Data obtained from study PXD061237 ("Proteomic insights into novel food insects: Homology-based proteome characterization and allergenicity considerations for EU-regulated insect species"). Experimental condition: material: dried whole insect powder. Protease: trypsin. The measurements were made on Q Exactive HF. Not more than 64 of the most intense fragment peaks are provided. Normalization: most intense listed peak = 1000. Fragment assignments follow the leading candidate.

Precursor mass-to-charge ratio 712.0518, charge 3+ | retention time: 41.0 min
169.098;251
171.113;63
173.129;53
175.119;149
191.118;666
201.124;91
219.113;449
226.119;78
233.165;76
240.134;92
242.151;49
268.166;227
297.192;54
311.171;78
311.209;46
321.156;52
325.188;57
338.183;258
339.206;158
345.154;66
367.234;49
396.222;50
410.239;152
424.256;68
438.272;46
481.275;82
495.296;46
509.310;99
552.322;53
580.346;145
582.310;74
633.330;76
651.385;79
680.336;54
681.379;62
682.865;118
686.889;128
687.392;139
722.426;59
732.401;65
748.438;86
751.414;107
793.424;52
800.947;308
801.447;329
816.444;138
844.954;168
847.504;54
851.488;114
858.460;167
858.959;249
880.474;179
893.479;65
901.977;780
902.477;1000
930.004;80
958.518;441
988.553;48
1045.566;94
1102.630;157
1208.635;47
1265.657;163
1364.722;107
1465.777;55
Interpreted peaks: internal-IS-CO = 173.129 | y1 = 175.119 | a2 = 191.118 | internal-IS = 201.124 | b2 = 219.113 | y2-NH3 = 321.156 | y2 = 338.183 | b6 = 633.330 | y5 = 680.336 | y11^2 = 686.889 | y11^2 isotope = 687.392 | y12^2 = 751.414 | y6 = 793.424 | y13^2 = 800.947 | y13^2 isotope = 801.447 | y14^2 = 858.460 | y14^2 isotope = 858.959 | y15^2 = 901.977 | y15^2 isotope = 902.477 | y16^2 = 958.518 | y8-NH3 = 988.553 | y9 = 1102.630
Best hit: AFISDVENRPVLLNVEYR
Match confidence: very strong, 99%
Modified residues: none
Elemental formula: C96H152N26O29
Calculated mass: 2133.1219 Da
Explained intensity: 60%
Observed mass: 2133.134 Da